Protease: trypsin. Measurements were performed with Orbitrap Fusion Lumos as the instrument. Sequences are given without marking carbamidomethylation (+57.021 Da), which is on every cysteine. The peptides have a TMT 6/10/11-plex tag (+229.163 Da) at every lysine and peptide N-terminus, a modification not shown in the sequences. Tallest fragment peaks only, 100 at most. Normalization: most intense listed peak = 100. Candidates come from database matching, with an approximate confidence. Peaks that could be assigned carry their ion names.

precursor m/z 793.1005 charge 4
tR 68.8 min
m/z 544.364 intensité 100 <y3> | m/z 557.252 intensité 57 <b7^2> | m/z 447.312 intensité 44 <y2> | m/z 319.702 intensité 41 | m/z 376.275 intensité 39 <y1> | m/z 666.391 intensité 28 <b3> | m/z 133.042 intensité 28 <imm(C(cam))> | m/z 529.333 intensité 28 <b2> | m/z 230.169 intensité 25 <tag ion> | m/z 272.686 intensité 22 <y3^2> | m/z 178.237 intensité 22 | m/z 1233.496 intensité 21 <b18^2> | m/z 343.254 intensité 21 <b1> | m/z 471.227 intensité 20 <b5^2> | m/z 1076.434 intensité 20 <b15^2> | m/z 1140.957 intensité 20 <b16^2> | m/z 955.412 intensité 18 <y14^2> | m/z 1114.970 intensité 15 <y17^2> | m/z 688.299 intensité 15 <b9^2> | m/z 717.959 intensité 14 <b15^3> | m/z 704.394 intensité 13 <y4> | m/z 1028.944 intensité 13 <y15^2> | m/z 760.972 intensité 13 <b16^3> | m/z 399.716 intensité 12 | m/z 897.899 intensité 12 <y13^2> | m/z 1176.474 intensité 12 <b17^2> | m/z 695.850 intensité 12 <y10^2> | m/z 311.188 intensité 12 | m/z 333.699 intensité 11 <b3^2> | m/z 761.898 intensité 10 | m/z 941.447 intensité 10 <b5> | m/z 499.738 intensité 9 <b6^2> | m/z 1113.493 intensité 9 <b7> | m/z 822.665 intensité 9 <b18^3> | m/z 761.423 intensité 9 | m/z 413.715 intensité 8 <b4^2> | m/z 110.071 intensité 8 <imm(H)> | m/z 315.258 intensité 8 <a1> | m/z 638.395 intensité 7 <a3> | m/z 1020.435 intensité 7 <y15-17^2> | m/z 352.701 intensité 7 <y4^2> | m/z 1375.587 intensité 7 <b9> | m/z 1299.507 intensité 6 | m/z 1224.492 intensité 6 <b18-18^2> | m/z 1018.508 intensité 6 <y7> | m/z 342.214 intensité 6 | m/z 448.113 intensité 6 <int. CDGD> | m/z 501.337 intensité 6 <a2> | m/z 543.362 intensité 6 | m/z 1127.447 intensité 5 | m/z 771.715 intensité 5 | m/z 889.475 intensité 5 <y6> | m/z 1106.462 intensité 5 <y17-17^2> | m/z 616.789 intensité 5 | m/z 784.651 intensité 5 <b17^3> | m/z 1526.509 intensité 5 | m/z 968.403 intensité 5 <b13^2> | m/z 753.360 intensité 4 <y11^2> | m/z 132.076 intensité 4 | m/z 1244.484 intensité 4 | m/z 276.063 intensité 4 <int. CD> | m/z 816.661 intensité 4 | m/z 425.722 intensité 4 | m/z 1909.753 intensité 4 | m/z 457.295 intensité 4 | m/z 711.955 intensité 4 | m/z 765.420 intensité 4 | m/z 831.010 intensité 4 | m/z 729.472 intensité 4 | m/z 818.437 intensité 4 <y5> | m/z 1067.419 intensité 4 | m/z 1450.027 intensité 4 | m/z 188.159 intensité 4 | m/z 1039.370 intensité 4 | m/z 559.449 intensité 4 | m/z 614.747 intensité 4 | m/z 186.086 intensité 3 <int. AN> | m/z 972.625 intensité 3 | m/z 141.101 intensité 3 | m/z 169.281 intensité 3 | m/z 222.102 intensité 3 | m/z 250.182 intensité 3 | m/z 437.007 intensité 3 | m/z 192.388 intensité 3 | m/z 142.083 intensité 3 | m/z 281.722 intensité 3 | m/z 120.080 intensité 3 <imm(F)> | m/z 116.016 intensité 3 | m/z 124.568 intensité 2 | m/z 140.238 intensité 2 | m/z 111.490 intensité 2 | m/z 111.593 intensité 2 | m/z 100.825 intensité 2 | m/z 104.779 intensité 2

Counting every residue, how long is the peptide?
It has 22 residues.

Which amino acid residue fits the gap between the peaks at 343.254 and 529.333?
Between the peaks lies a gap of 186.079, matching tryptophan (W), for which the residue mass is 186.079.

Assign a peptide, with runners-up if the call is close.
LWHCDGDFDCEDRTDEANCPAK
Match confidence: 99%

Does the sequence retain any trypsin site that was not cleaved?
1, C-terminal to R13.

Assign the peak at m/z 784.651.
The peak at m/z 784.651 is assigned to b17^3, which represents the first 17 residues (LWHCDGDFDCEDRTDEA), charge 3+.

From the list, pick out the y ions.
y1, y2, y3, y4, y5, y6, y7, y10, y11, y13, y14, y15 and y17.

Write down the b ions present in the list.
b1, b2, b3, b4, b5, b6, b7, b9, b13, b15, b16, b17 and b18.